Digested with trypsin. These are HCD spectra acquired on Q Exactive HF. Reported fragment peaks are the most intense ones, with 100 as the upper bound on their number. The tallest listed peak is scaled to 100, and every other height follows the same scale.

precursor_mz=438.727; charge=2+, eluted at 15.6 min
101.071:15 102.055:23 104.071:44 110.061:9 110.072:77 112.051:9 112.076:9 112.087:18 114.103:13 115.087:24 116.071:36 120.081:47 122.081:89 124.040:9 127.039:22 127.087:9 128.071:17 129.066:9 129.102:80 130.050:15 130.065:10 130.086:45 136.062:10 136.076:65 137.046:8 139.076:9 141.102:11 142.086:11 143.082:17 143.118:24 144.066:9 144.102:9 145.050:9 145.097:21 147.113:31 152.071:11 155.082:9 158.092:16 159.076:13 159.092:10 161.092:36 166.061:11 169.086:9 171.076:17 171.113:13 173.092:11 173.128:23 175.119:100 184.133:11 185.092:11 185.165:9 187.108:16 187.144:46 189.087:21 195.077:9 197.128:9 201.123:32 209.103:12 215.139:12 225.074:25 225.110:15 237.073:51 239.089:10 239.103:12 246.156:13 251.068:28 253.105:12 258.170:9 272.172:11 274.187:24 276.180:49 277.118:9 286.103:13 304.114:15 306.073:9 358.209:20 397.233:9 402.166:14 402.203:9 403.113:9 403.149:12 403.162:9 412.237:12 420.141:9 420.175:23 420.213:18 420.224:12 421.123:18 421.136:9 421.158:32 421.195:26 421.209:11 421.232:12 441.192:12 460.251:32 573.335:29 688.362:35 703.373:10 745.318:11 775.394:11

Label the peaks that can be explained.
y1 +R 175.119
y2 +V 274.187
y4 +GE 460.251
y5 +L 573.335
y6 +D 688.362
y7 +S 775.394
b2 +TS 189.087
b3 +D 304.114
y1-NH3 158.092
b2-H2O 171.076
b3-H2O 286.103
a2 161.092
Imm-E 102.055
Imm-R-NH3 112.087

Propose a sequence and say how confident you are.
TSDLGEVR [99%]